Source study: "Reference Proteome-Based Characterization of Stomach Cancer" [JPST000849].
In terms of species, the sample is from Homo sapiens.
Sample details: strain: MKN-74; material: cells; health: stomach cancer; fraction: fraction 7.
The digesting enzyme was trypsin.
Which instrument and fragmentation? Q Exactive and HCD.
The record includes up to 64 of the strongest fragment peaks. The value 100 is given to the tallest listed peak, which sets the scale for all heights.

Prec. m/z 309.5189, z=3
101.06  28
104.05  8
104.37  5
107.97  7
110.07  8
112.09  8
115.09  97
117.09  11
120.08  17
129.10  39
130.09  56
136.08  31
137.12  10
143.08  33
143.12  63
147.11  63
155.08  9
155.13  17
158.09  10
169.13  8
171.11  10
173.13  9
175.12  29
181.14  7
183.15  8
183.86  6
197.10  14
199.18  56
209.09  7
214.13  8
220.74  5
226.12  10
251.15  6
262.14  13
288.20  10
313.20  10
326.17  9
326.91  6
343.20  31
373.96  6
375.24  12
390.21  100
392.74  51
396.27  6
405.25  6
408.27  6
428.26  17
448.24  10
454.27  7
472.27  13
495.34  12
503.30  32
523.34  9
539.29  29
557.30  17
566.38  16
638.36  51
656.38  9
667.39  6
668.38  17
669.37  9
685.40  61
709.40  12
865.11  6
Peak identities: y1 +K at 147.11; y2 +D at 262.14; y4 +PL at 472.27; y6 +GR at 685.40; y6²⁺ at 343.20; y7²⁺ +V at 392.74; y8²⁺ +A at 428.26; b2 +AA at 143.08; y1-H2O at 129.10; y1-NH3 at 130.09; y4-H2O at 454.27; y6-H2O at 667.39; y6-NH3 at 668.38; a2 at 115.09; int VGR at 313.20; int PLD at 326.17; imm(R-NH3) at 112.09
First choice: AAVGRPLDK (0.99)
Molecular formula: C40H71N13O12
Precursor error: +0.4 ppm
Intensity explained: 41%
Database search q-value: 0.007
Protein match: Programmed cell death 6-interacting protein (PDCD6IP, Q8WUM4)
Organism: Homo sapiens
Measured neutral mass: 925.535 Da
Order taken from the database: G4-R5, P6-L7